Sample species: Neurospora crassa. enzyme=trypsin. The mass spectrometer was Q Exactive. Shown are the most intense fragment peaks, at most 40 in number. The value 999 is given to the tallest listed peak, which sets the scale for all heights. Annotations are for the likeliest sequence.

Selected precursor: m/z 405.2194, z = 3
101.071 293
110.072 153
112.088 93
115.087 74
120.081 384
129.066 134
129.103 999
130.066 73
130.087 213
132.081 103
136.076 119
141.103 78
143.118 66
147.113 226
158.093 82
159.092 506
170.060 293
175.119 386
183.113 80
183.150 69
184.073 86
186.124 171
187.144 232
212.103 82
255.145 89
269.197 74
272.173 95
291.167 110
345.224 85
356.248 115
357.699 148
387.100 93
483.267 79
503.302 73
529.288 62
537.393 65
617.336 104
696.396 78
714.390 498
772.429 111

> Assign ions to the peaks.
101.071: a2
112.088: imm R-NH3
129.066: b2
158.093: y1-NH3
159.092: imm W
175.119: y1
345.224: y3
357.699: y7++
617.336: y6
714.390: y7

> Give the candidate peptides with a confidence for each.
GAWGKPNGTVAR
Chance of being right: 99%
Next best: nothing close